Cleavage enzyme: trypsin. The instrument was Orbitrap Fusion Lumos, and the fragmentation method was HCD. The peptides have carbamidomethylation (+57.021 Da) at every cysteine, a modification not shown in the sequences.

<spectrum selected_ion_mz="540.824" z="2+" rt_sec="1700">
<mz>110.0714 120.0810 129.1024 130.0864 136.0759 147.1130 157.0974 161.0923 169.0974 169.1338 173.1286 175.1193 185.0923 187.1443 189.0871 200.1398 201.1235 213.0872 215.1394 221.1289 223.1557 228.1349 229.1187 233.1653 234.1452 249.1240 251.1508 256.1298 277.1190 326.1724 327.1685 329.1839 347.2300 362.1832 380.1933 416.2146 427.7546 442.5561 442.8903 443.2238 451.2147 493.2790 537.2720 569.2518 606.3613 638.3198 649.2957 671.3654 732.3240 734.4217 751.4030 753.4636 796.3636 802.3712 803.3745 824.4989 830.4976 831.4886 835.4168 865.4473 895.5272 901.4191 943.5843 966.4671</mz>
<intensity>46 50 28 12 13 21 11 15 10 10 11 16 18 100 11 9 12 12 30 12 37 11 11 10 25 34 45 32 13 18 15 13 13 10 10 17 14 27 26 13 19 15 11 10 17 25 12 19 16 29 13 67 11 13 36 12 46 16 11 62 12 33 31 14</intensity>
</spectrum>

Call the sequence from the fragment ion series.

Precursor m/z 540.824, charge 2+, neutral mass 1079.633 Da.

y series, reading in from the C-terminus, initial value water plus a proton (19.018):
y1 147.1130: +128.0952 = K
y2 234.1452: +87.0322 = S
y3 347.2300: +113.0848 = L/I
y(n) 830.4976: +483.2676 = an unread stretch
y(n) 943.5843: +113.0867 = L/I
MH+ minus the last y ion: 137.06 = H

The b-ion series, read from the N-terminus, with a start of 1.007 (one proton):
b2 251.1508: +250.1435 = a mass that would fit H + L/I
b3 380.1933: +129.0425 = E
b4 493.2790: +113.0857 = L/I
b5 606.3613: +113.0823 = L/I
b6 734.4217: +128.0604 = Q
Last b ion to MH+ minus water: 328.21 = an unread stretch

Peptide: HLEILQLSK | calculated mass: 1079.634 Da. The mass differences alone cannot distinguish L from I.

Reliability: very high, 99%
Fragment assignments: 147.1130 y1; 234.1452 y2; 347.2300 y3; 830.4976 y7; 943.5843 y8; 251.1508 b2; 380.1933 b3; 493.2790 b4; 606.3613 b5; 734.4217 b6; 129.1024 y1-H2O; 130.0864 y1-NH3; 362.1832 b3-H2O; 223.1557 a2; 329.1839 int(QLS); 110.0714 H immonium